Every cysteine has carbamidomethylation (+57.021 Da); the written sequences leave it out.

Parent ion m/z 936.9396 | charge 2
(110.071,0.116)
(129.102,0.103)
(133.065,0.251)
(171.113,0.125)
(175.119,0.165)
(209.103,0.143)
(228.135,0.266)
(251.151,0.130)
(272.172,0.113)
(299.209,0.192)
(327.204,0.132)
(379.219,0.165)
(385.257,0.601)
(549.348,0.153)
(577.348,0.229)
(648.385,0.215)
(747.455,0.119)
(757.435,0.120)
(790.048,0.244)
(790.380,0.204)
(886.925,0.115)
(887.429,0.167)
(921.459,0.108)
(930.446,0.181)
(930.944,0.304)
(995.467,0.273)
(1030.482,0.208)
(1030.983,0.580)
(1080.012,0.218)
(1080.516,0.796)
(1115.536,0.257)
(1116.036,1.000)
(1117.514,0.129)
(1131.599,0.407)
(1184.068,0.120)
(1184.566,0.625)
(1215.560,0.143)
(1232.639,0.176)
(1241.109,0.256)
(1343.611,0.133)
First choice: LGEMVQVESWSHEWR (0.90)
Modifications: none; Monoisotopic mass: 1871.8625 Da; Explained intensity: 7%; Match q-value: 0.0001; From protein: Possible dioxygenase (Rv3161c, O53311); Taxon: Mycobacterium tuberculosis; Neutral mass: 1871.865 Da; Residues whose order the peaks leave open: L1-G2, E3-V5, V7-W14
Marked peaks: immonium H (110.07), b2 (171.11), y1 (175.12), y9 (1215.56), y10 (1343.61)
Probably co-isolated: AVGVLHAVAESPCGLAELCDRTDLPR (3+), giving b3 (228.14), y2 (272.17), b4 (327.20), y3 (385.26), b6 (577.35), b7 (648.39), b8 (747.46), y6 (757.44)

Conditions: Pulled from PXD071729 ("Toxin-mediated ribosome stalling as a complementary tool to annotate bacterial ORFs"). Organism of origin: Mycobacterium tuberculosis H37Rv. The protein sample was treated with trypsin for digestion. Recorded on Orbitrap Eclipse.